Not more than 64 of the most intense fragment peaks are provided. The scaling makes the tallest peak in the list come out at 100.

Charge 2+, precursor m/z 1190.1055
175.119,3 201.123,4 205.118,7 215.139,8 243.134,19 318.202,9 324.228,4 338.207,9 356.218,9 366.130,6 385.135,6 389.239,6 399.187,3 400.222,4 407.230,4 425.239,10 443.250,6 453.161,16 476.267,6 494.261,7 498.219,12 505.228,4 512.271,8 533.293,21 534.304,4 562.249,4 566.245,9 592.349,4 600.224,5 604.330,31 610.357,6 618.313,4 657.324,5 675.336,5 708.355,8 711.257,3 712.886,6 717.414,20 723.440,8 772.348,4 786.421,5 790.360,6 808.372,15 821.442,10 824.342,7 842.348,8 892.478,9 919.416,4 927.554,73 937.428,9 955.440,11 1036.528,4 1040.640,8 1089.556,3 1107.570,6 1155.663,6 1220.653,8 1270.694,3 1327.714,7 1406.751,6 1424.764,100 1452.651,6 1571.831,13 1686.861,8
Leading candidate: ELLSSYDFPGDDIPVVQ[Deamidated]VSGLK
Reliability: 65%
Runners-up: other, 35%
Ion assignments:
175.119,3(?) 201.123,4(LS internal) 205.118,7(?) 215.139,8(a2+) 243.134,19(b2+) 318.202,9(?) 324.228,4(?) 338.207,9(b3-H2O+) 356.218,9(b3+) 366.130,6(SYD internal) 385.135,6(PGDD internal) 389.239,6(?) 399.187,3(?) 400.222,4(?) 407.230,4(?) 425.239,10(b4-H2O+) 443.250,6(b4+) 453.161,16(SSYD internal) 476.267,6(?) 494.261,7(?) 498.219,12(PGDDI internal) 505.228,4(?) 512.271,8(b5-H2O+) 533.293,21(?) 534.304,4(?) 562.249,4(?) 566.245,9(?) 592.349,4(?) 600.224,5(?) 604.330,31(?) 610.357,6(?) 618.313,4(?) 657.324,5(?) 675.336,5(b6-H2O+) 708.355,8(?) 711.257,3(?) 712.886,6(y14++) 717.414,20(?) 723.440,8(?) 772.348,4(?) 786.421,5(y15++) 790.360,6(b7-H2O+) 808.372,15(b7+) 821.442,10(?) 824.342,7(?) 842.348,8(?) 892.478,9(?) 919.416,4(?) 927.554,73(y9+) 937.428,9(b8-H2O+) 955.440,11(b8+) 1036.528,4(?) 1040.640,8(y10+) 1089.556,3(?) 1107.570,6(?) 1155.663,6(y11+) 1220.653,8(?) 1270.694,3(y12+) 1327.714,7(y13+) 1406.751,6(y14-H2O+) 1424.764,100(y14+) 1452.651,6(b13+) 1571.831,13(y15+) 1686.861,8(y16+)

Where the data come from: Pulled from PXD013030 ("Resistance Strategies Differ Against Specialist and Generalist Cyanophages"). Sample conditions: organism: Synechococcus; treatment: cyanophage infection. Proteolysis was carried out with trypsin. MS/MS on Q Exactive, fragmentation by HCD.